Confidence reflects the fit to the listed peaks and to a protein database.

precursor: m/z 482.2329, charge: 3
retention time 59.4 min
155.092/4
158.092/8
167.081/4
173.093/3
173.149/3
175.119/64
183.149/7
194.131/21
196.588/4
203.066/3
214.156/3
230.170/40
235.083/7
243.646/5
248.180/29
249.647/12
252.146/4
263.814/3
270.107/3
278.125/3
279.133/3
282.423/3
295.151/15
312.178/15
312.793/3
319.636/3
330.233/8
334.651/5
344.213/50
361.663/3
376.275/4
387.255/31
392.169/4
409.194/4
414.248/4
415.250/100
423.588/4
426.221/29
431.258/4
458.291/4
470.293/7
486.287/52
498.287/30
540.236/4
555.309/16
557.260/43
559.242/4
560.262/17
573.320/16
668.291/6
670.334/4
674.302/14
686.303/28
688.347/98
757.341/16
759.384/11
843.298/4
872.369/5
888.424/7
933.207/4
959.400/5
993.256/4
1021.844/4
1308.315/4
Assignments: 175.119 = y1, 312.178 = y2, 426.221 = y3, 557.260 = y4, 279.133 = y4++, 686.303 = y5, 757.341 = y6, 872.369 = y7, 959.400 = y8, 344.213 = b1, 415.250 = b2, 486.287 = b3, 573.320 = b4, 688.347 = b5, 759.384 = b6, 888.424 = b7, 158.092 = y1-NH3, 295.151 = y2-NH3, 409.194 = y3-NH3, 540.236 = y4-NH3, 668.291 = y5-H2O, 334.651 = y5-H2O++, 555.309 = b4-H2O, 670.334 = b5-H2O, 387.255 = a2, 458.291 = a3, 203.066 = internal SD, 230.170 = cleaved tag
Best candidate: (+229.16)-NAASDAEMNHR [high, 99%]
Modifications: a TMT 6/10/11-plex tag on the N-terminus | Theoretical neutral mass: 1443.6728 Da | Precursor mass error: +2.8 ppm | Cleavages seen: 10 of 10 | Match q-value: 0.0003 | Source protein: A-kinase anchor protein 13 (AKAP13, Q12802) | Position in protein: 1571-1581 | Species: Homo sapiens | Neutral mass: 1443.677 Da | Order not shown by the fragments: none

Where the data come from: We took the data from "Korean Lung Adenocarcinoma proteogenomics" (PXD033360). The sample under study is from Homo sapiens. Sample details: material: lung tissue; clinical group: never-smoker lung adenocarcinoma without EGFR or ALK alteration; extract: tryptic peptides, high-pH reversed-phase fraction, global proteome; fraction: 5. Cleavage enzyme: trypsin. Data were collected with HCD fragmentation on Q Exactive.